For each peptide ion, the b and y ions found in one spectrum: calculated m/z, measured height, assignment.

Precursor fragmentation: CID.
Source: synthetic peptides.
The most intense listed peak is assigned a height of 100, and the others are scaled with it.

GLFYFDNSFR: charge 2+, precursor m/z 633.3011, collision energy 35
318.181   33% "b3",
322.187   12% "y2",
393.182   1% "y6^2+",
409.219   10% "y3",
474.714   4% "y7^2+",
481.245   27% "b4",
523.262   22% "y4",
548.248   83% "y8^2+",
604.790   8% "y9^2+",
638.289   4% "y5",
743.340   10% "b6",
785.358   100% "y6",
857.383   4% "b7",
944.415   7% "b8",
948.421   75% "y7",
1091.483   4% "b9",
1095.489   15% "y8"

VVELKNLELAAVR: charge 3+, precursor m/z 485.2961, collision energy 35
173.116   1% "y3^2+",
175.119   1% "y1",
199.144   10% "b2",
208.634   1% "y4^2+",
265.176   4% "y5^2+",
274.187   2% "y2",
285.186   1% "b5^2+",
328.187   2% "b3",
342.208   1% "b6^2+",
345.224   10% "y3",
386.240   1% "y7^2+",
398.750   1% "b7^2+",
416.262   15% "y4",
441.271   2% "b4",
443.261   1% "y8^2+",
463.271   13% "b8^2+",
507.309   4% "y9^2+",
519.813   10% "b9^2+",
529.346   14% "y5",
555.332   7% "b10^2+",
563.851   6% "y10^2+",
569.366   1% "b5",
590.850   1% "b11^2+",
628.372   100% "y11^2+",
640.385   1% "b12^2+",
658.388   2% "y6",
677.906   7% "y12^2+",
683.409   1% "b6",
771.472   1% "y7",
796.493   1% "b7",
885.515   1% "y8",
925.535   4% "b8",
1038.619   1% "b9",
1109.656   1% "b10"

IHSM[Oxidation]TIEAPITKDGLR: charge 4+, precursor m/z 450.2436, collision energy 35
173.116   1% "y3^2+",
175.119   1% "y1",
230.470   1% "y6^3+",
243.112   1% "b4^2+",
251.150   1% "b2",
268.164   1% "y7^3+",
288.203   1% "y2",
293.636   1% "b5^2+",
300.515   2% "y8^3+",
324.194   1% "y9^3+",
338.182   1% "b3",
345.201   3% "y6^2+",
345.224   3% "y3",
350.178   15% "b6^2+",
367.208   1% "y10^3+",
401.743   1% "y7^2+",
404.903   1% "y11^3+",
414.700   2% "b7^2+",
450.218   1% "b8^2+",
450.269   1% "y8^2+",
460.251   1% "y4",
485.218   1% "b4",
485.250   1% "b13^3+",
485.788   10% "y9^2+",
487.597   1% "y13^3+",
504.257   1% "b14^3+",
516.608   1% "y14^3+",
550.309   100% "y10^2+",
555.287   1% "b10^2+",
562.294   3% "y15^3+",
586.265   5% "b5",
588.346   1% "y5",
605.810   1% "b11^2+",
606.851   3% "y11^2+",
657.375   1% "y12^2+",
689.394   3% "y6",
699.349   1% "b6",
727.371   1% "b13^2+",
774.409   1% "y14^2+",
802.478   1% "y7",
812.424   1% "b15^2+",
828.392   1% "b7",
842.938   1% "y15^2+",
899.429   1% "b8",
899.531   1% "y8"

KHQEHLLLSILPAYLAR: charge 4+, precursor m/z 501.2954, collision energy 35
175.092   1% "b4^3+",
175.119   1% "y1",
220.779   1% "b5^3+",
246.156   3% "y2",
258.473   1% "b6^3+",
261.655   2% "y4^2+",
262.135   1% "b4^2+",
266.161   1% "b2",
296.168   1% "b7^3+",
297.174   1% "y5^2+",
333.863   1% "b8^3+",
345.700   100% "y6^2+",
359.240   4% "y3",
362.873   1% "b9^3+",
387.206   2% "b6^2+",
400.568   2% "b10^3+",
402.242   5% "y7^2+",
438.263   17% "b11^3+",
470.614   15% "b12^3+",
494.293   7% "b13^3+",
522.303   11% "y4",
523.262   4% "b4",
543.806   2% "b9^2+",
579.673   1% "y15^3+",
586.342   6% "b15^3+",
593.341   2% "y5",
600.348   44% "b10^2+",
610.021   2% "b16^3+",
625.360   2% "y16^3+",
656.890   49% "b11^2+",
660.321   1% "b5",
690.393   27% "y6",
705.417   1% "b12^2+",
740.456   1% "y13^2+",
740.935   9% "b13^2+",
773.405   1% "b6",
803.477   1% "y7",
822.467   2% "b14^2+",
869.007   1% "y15^2+",
879.009   1% "b15^2+",
886.489   1% "b7",
916.561   1% "y8",
937.536   1% "y16^2+",
999.573   1% "b8",
1116.678   1% "y10",
1199.690   1% "b10"

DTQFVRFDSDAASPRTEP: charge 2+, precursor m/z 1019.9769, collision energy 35
492.209   1% "b4",
502.262   1% "y4",
599.315   6% "y5",
686.347   3% "y6",
757.384   3% "y7",
769.350   1% "b14^2+",
774.376   2% "y14^2+",
828.421   48% "y8",
894.447   7% "b7",
897.924   2% "b16^2+",
911.940   5% "y16^2+",
943.448   3% "y9",
962.445   100% "b17^2+",
962.463   100% "y17^2+",
1009.474   14% "b8",
1030.480   17% "y10",
1096.506   6% "b9",
1211.533   27% "b10",
1292.575   2% "y12",
1353.607   1% "b12",
1440.639   2% "b13",
1537.692   1% "b14"

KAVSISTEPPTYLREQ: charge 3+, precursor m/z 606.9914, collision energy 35
193.624   1% "b4^2+",
200.139   1% "b2",
250.166   1% "b5^2+",
273.156   1% "y4^2+",
276.119   1% "y2",
293.682   1% "b6^2+",
299.208   2% "b3",
344.205   1% "b7^2+",
354.687   1% "y5^2+",
386.240   1% "b4",
405.211   1% "y6^2+",
408.727   6% "b8^2+",
432.220   4% "y3",
453.738   2% "y7^2+",
457.253   7% "b9^2+",
499.324   9% "b5",
502.264   100% "y8^2+",
505.779   3% "b10^2+",
545.304   5% "y4",
556.303   3% "b11^2+",
566.785   4% "y9^2+",
586.356   6% "b6",
617.309   1% "y10^2+",
637.835   2% "b12^2+",
660.825   5% "y11^2+",
687.404   4% "b7",
694.377   4% "b13^2+",
708.367   4% "y5",
717.367   1% "y12^2+",
760.883   3% "y13^2+",
772.428   6% "b14^2+",
809.415   7% "y6",
810.417   2% "y14^2+",
816.446   88% "b8",
836.949   24% "b15^2+",
845.936   4% "y15^2+",
906.468   6% "y7",
913.499   2% "b9",
1003.521   7% "y8",
1010.552   1% "b10",
1111.599   1% "b11",
1320.643   1% "y11",
1433.727   1% "y12"

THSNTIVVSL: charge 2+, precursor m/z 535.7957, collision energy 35
219.134   53% "y2",
239.114   1% "b2",
271.122   1% "b5^2+",
318.202   25% "y3",
326.146   1% "b3",
327.664   1% "b6^2+",
377.198   8% "b7^2+",
417.271   19% "y4",
426.732   46% "b8^2+",
440.189   1% "b4",
470.248   94% "b9^2+",
485.272   1% "y9^2+",
530.355   1% "y5",
541.237   1% "b5",
631.403   1% "y6",
654.321   24% "b6",
745.445   1% "y7",
753.389   54% "b7",
832.477   1% "y8",
852.457   100% "b8",
939.489   7% "b9",
969.536   1% "y9"

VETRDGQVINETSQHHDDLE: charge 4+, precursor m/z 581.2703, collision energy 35
229.118   2% "b2",
261.145   3% "y2",
298.463   1% "y7^3+",
301.151   1% "b5^2+",
327.474   1% "y8^3+",
329.661   1% "b6^2+",
330.166   1% "b3",
361.156   1% "y9^3+",
376.171   5% "y3",
383.162   1% "y6^2+",
393.691   7% "b7^2+",
404.171   1% "y10^3+",
442.185   3% "y11^3+",
443.225   13% "b8^2+",
447.191   1% "y7^2+",
479.880   9% "y12^3+",
486.267   6% "b4",
490.707   8% "y8^2+",
499.767   4% "b9^2+",
541.231   7% "y9^2+",
555.589   5% "y14^3+",
556.788   5% "b10^2+",
565.608   7% "b15^3+",
574.596   1% "y15^3+",
601.294   3% "b5",
605.752   4% "y10^2+",
611.294   4% "b16^3+",
612.938   2% "y16^3+",
621.310   9% "b11^2+",
628.257   2% "y5",
658.315   4% "b6",
662.774   36% "y11^2+",
664.972   13% "y17^3+",
715.350   3% "b13^2+",
719.316   100% "y12^2+",
725.674   41% "b19^3+",
741.668   33% "y19^3+",
765.316   4% "y6",
768.850   35% "y13^2+",
779.379   2% "b14^2+",
786.374   18% "b7",
832.879   2% "y14^2+",
861.390   2% "y15^2+",
885.442   14% "b8",
893.375   1% "y7",
916.438   1% "b16^2+",
918.903   2% "y16^2+",
973.951   1% "b17^2+",
980.407   2% "y8",
998.527   1% "b9",
1031.465   1% "b18^2+",
1081.454   1% "y9",
1112.569   1% "b10",
1210.497   1% "y10",
1241.612   1% "b11",
1324.540   1% "y11"

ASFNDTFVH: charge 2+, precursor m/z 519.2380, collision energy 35
156.077   3% "y1",
159.076   4% "b2",
252.134   1% "y4^2+",
255.145   4% "y2",
306.145   2% "b3",
366.669   1% "y6^2+",
402.214   19% "y3",
420.188   7% "b4",
440.203   100% "y7^2+",
483.719   20% "y8^2+",
503.261   23% "y4",
535.215   9% "b5",
618.288   25% "y5",
636.262   5% "b6",
732.331   37% "y6",
783.331   1% "b7",
879.400   25% "y7",
882.399   3% "b8",
966.432   1% "y8"

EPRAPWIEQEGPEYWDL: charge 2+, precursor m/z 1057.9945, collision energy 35
383.204   4% "b3",
433.208   17% "y3",
454.241   4% "b4",
551.294   1% "b5",
554.283   1% "b9^2+",
596.271   19% "y4",
647.315   1% "b11^2+",
725.314   1% "y5",
737.373   12% "b6",
760.362   2% "b13^2+",
822.367   60% "y6",
841.894   23% "b14^2+",
850.457   37% "b7",
879.388   100% "y7",
934.934   78% "b15^2+",
944.947   7% "y15^2+",
979.500   26% "b8",
992.447   36% "b16^2+",
993.473   15% "y16^2+",
1008.431   38% "y8",
1107.558   17% "b9",
1136.490   43% "y9",
1236.601   39% "b10",
1265.532   63% "y10",
1293.622   22% "b11",
1378.616   29% "y11",
1390.675   2% "b12",
1519.718   16% "b13",
1564.695   1% "y12",
1661.748   18% "y13",
1682.781   16% "b14",
1732.785   6% "y14",
1888.886   1% "y15"

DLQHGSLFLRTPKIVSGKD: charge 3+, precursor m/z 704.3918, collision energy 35
229.118   3% "b2",
253.134   1% "y5^2+",
262.140   10% "y2",
276.132   1% "b5^2+",
319.161   2% "y3",
357.177   4% "b3",
376.190   1% "b7^2+",
406.193   7% "y4",
422.250   1% "y8^2+",
494.236   10% "b4",
505.262   5% "y5",
506.267   3% "b9^2+",
551.257   5% "b5",
584.317   12% "b10^2+",
607.367   6% "y11^2+",
618.346   10% "y6",
634.841   6% "b11^2+",
638.289   19% "b6",
680.901   7% "y12^2+",
683.367   18% "b12^2+",
737.443   6% "y13^2+",
746.441   5% "y7",
747.415   6% "b13^2+",
751.373   3% "b7",
780.959   13% "y14^2+",
803.957   8% "b14^2+",
809.470   48% "y15^2+",
843.493   9% "y8",
853.491   29% "b15^2+",
877.999   100% "y16^2+",
897.007   20% "b16^2+",
898.442   10% "b8",
942.029   21% "y17^2+",
944.541   5% "y9",
989.565   15% "b18^2+",
998.571   3% "y18^2+",
1011.526   3% "b9",
1100.642   1% "y10",
1167.627   1% "b10",
1213.726   2% "y11",
1268.675   2% "b11",
1360.795   1% "y12",
1493.822   1% "b13"

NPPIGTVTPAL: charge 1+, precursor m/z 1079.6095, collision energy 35
309.156   1% "b3",
401.239   6% "y4",
422.240   4% "b4",
479.261   1% "b5",
500.308   1% "y5",
580.309   4% "b6",
658.377   4% "y7",
679.377   25% "b7",
771.461   1% "y8",
780.425   81% "b8",
868.514   35% "y9",
877.478   3% "b9",
948.515   18% "b10",
965.567   100% "y10"

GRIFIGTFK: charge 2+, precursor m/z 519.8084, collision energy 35
147.113   4% "y1",
214.130   9% "b2",
283.171   1% "y5^2+",
294.181   44% "y2",
294.187   44% "b5^2+",
322.698   1% "b6^2+",
327.214   4% "b3",
373.221   5% "b7^2+",
395.229   12% "y3",
413.247   2% "y7^2+",
452.250   37% "y4",
474.282   17% "b4",
491.298   8% "y8^2+",
565.334   16% "y5",
587.366   47% "b5",
644.388   26% "b6",
712.403   14% "y6",
745.436   91% "b7",
825.487   27% "y7",
892.504   100% "b8",
981.588   1% "y8"

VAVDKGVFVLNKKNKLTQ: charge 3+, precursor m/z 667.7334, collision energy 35
245.155   2% "y4^2+",
248.124   8% "y2",
257.155   1% "b5^2+",
270.181   5% "b3",
302.177   2% "y5^2+",
335.200   1% "b7^2+",
361.208   2% "y3",
366.224   4% "y6^2+",
385.208   13% "b4",
408.734   2% "b8^2+",
430.272   5% "y7^2+",
458.269   4% "b9^2+",
487.293   13% "y8^2+",
489.303   9% "y4",
513.303   7% "b5",
543.835   11% "y9^2+",
570.325   3% "b6",
593.369   9% "y10^2+",
603.346   38% "y5",
635.880   28% "b12^2+",
669.393   1% "b7",
699.927   18% "b13^2+",
716.438   13% "y12^2+",
731.441   24% "y6",
744.948   84% "y13^2+",
756.948   10% "b14^2+",
808.996   74% "y14^2+",
816.461   17% "b8",
820.996   20% "b15^2+",
859.536   20% "y7",
866.509   100% "y15^2+",
877.538   48% "b16^2+",
916.044   76% "y16^2+",
928.062   67% "b17^2+",
951.562   16% "y17^2+",
973.579   12% "y8",
1028.614   8% "b10",
1086.663   6% "y9",
1142.657   3% "b11",
1185.731   2% "y10",
1270.752   3% "b12",
1332.800   1% "y11",
1488.890   1% "y13"